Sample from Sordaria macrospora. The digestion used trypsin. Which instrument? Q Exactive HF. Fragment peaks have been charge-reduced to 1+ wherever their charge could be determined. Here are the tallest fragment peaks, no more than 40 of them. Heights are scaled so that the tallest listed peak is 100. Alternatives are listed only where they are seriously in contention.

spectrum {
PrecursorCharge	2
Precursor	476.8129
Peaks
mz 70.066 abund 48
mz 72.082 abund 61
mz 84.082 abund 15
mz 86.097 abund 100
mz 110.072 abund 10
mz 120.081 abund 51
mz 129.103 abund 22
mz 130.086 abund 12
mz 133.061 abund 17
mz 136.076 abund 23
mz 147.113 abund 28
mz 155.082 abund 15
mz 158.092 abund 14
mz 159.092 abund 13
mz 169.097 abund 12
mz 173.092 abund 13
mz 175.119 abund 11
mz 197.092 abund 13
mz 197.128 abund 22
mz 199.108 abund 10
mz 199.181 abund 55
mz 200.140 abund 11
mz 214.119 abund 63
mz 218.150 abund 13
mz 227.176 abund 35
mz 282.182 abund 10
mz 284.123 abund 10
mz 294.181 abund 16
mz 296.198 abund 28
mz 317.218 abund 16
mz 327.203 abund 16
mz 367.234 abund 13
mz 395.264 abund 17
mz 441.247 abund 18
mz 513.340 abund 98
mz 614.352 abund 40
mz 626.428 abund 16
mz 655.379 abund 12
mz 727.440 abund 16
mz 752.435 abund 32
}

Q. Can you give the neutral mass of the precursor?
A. A neutral mass of 951.611 Da follows from (m/z − 1.00728) × 2.

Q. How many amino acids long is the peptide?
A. The peptide has 9 residues.

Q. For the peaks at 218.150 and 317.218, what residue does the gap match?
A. A gap of 99.068 fits valine (V), residue mass 99.068.

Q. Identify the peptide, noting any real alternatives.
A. VNLIPVVAK [0.99]

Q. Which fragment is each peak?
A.
- 70.066: imm P
- 72.082: imm V
- 84.082: imm K-NH3
- 86.097: imm L/I
- 129.103: y1-H2O
- 130.086: y1-NH3
- 147.113: y1
- 197.092: b2-NH3
- 197.128: internal PV
- 199.181: internal LI-CO
- 200.140: y2-H2O
- 214.119: b2
- 218.150: y2
- 227.176: internal LI
- 296.198: internal PVV
- 317.218: y3
- 327.203: b3
- 367.234: internal PVVA
- 513.340: y5
- 626.428: y6